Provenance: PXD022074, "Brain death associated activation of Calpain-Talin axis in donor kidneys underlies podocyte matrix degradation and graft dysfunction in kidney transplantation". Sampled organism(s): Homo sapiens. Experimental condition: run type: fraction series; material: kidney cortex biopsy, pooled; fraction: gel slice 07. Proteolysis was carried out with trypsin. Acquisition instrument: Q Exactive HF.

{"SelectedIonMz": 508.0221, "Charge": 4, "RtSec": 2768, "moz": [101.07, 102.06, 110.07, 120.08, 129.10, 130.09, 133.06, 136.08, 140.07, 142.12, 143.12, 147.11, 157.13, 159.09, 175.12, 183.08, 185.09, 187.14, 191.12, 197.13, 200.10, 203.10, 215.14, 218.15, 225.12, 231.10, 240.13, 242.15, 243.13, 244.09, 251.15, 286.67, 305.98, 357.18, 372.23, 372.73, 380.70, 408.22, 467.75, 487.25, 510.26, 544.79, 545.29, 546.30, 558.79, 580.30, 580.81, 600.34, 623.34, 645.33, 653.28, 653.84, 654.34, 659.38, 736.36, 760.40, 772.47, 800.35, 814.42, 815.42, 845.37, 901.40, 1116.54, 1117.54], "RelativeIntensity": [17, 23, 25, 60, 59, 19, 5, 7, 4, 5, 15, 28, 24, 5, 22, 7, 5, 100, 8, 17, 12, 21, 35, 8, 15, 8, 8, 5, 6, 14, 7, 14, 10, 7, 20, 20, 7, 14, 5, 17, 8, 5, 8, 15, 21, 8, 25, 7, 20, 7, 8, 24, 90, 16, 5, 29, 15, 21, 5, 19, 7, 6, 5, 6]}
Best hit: TEKQLEAIDQLHLEYAK
Match confidence: 99%
Modified residues: none; Formula: C90H145N23O30; Mass error: +3.2 ppm; Intensity explained: 31%; Species: Homo sapiens; Observed mass: 2028.059 Da; Residues whose order the peaks leave open: T1-E2, K3-Q4, E6-I8, D9-L11, E14-Y15
Annotated peaks: 101.07 [imm(Q)], 102.06 [imm(E)], 110.07 [imm(H)], 129.10 [y1-H2O], 130.09 [y1-NH3], 136.08 [imm(Y)], 147.11 [y1], 203.10 [a2], 218.15 [y2], 231.10 [b2], 357.18 [IDQ internal], 380.70 [y6++], 487.25 [b4], 510.26 [y4], 558.79 [y9++], 600.34 [b5], 623.34 [y5], 760.40 [y6]